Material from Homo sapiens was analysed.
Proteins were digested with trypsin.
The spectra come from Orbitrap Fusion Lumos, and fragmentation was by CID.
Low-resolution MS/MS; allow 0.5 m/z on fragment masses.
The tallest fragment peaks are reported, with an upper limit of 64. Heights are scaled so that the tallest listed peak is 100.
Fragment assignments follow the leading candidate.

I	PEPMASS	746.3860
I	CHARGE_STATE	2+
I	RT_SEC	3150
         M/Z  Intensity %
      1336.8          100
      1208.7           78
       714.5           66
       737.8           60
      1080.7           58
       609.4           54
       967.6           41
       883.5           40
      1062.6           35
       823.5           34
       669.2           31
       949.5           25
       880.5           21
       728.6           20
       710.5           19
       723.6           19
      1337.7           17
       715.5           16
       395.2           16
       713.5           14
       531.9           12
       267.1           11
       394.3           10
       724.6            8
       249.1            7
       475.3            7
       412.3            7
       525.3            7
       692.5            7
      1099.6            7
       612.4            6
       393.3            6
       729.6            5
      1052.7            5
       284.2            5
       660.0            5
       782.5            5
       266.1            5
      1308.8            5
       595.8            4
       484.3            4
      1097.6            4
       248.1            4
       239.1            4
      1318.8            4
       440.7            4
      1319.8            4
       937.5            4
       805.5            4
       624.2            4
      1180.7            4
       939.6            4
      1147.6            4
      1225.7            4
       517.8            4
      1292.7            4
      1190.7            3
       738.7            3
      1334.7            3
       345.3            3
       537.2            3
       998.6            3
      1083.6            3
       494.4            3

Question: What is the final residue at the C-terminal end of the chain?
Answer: The residue is histidine (H).

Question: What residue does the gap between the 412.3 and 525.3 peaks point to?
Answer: Taking the difference yields 113.0, in agreement with leucine or isoleucine (L/I), residue mass 113.1.

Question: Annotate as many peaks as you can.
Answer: 284.2 y2; 412.3 y3; 525.3 y4; 612.4 y5; 782.5 y7; 883.5 y8; 998.6 y9; 1099.6 y10; 393.3 b1; 494.4 b2; 609.4 b3; 710.5 b4; 823.5 b5; 880.5 b6; 967.6 b7; 1080.7 b8; 1208.7 b9; 1336.8 b10; 266.1 y2-H2O; 267.1 y2-NH3; 394.3 y3-H2O; 395.2 y3-NH3; 692.5 b4-H2O; 805.5 b5-H2O; 949.5 b7-H2O; 1062.6 b8-H2O; 1190.7 b9-H2O; 1318.8 b10-H2O; 939.6 a7; 1052.7 a8; 1308.8 a10; 737.8 precursor-H2O^2; 1337.7 b10+i

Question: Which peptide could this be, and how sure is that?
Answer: (tmt)-YTDTLGSIQQH
Chance of being right: 99%

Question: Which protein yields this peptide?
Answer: Proto-oncogene vav (VAV1, P15498), residues 209 to 219.

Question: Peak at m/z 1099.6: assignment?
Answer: The signal at m/z 1099.6 is annotated y10: the last 10 residues (TDTLGSIQQH), charge 1+.